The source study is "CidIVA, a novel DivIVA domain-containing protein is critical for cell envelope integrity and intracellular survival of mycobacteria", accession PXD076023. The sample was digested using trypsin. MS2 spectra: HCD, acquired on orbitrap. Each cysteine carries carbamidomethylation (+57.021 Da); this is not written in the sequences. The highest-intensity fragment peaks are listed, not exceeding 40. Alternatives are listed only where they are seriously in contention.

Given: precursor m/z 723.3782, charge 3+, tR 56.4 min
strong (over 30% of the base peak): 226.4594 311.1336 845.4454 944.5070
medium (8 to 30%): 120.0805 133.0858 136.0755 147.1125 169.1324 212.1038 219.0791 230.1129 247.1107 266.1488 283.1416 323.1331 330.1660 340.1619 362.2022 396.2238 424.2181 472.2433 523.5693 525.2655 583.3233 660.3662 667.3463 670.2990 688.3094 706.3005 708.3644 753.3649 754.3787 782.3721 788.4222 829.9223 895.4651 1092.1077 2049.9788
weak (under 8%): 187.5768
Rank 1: (pyro)-QAQITQEISEIVGGANALAGSK (0.99)
Molecular formula: C92H154N26O34
Calculated mass: 2167.1121 Da
Intensity explained: 56%
Observed mass: 2167.113 Da
Peaks accounted for: y1+ 147.1125, internal-TQ-H2O 212.1038, internal-TQ 230.1129, a3+ 283.1416, b3+ 311.1336, internal-EIS 330.1660, y4+ 362.2022, a4+ 396.2238, b4+ 424.2181, b5+ 525.2655, y7+ 660.3662, b7+ 782.3721, y9+ 788.4222, y10+ 845.4454, y11+ 944.5070